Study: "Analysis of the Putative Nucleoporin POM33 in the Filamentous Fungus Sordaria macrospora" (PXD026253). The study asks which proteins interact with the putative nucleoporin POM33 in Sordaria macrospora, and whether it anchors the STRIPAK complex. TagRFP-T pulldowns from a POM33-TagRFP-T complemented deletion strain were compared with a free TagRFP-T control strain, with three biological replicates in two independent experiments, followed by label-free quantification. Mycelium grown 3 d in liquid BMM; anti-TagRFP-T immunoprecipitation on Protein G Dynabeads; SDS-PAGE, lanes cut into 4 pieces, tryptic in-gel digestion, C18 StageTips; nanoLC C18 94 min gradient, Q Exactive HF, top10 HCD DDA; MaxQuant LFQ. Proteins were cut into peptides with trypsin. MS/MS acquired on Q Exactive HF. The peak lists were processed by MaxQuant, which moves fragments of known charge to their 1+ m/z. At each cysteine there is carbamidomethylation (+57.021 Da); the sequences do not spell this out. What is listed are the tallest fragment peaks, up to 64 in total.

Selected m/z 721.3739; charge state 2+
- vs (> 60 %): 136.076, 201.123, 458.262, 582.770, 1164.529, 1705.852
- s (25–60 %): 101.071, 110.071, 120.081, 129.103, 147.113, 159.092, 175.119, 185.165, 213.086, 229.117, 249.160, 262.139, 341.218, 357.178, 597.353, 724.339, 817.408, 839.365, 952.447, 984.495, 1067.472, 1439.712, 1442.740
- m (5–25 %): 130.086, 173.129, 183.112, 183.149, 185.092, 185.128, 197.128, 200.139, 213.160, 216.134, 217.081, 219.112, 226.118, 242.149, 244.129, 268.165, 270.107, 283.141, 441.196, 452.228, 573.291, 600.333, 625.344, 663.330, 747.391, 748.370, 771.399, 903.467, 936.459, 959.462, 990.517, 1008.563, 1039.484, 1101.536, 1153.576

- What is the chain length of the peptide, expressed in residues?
  A total of 12 residues.

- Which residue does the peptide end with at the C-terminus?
  Lysine [K].

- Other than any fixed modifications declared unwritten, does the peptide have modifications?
  Yes, the peptide bears formylation on S11.

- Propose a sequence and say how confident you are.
  1. VLQFHPFDPVS(fo)K, 0.90

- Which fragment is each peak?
  immonium Q 101.071, immonium H 110.071, immonium F 120.081, y1-H2O 129.103, y1-NH3 130.086, y1 147.113, a2 185.165, b2 213.160, y2-H2O 244.129, y2 262.139, b3 341.218, y4 458.262, y5 573.291, a5 597.353, b5 625.344, y11-NH3++ 663.330, y7 817.408, y8-H2O 936.459, b8 984.495, y9 1101.536